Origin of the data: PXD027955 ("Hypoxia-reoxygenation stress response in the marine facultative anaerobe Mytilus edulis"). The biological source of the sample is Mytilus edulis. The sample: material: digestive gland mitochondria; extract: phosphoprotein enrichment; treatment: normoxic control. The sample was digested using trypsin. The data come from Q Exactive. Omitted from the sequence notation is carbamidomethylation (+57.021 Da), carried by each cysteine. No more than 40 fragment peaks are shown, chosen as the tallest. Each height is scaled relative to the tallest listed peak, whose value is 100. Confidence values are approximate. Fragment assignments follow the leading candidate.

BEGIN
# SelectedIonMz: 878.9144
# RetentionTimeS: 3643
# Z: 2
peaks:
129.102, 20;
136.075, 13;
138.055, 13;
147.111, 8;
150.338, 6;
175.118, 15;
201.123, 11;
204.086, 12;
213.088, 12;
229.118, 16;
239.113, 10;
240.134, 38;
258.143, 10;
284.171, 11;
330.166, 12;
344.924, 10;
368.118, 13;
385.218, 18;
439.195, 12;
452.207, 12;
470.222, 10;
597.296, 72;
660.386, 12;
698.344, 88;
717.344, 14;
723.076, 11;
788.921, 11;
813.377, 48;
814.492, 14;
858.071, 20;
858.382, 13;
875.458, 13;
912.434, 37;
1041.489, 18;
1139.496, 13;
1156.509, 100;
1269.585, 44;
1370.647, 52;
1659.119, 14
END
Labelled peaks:
147.111 y_1 +K
284.171 y_2 +H
385.218 y_3 +T
597.296 y_5 +PD
698.344 y_6 +T
813.377 y_7 +D
912.434 y_8 +V
1041.489 y_9 +E
1156.509 y_10 +D
1269.585 y_11 +L
1370.647 y_12 +T
258.143 b_3 +ASV
129.102 y_1-H2O
1139.496 y_10-NH3
240.134 b_3-H2O
470.222 b_5-H2O
201.123 int. VE-CO
213.088 int. PD
229.118 int. VE
239.113 int. TH
330.166 int. VET
Likeliest peptide: ASVETLDEVDTPDTHK
Confidence in the match: 99%
Close rivals: none found
Chemical formula: C73H117N19O31 | Residues the ladder does not order: A1-V3, P12-D13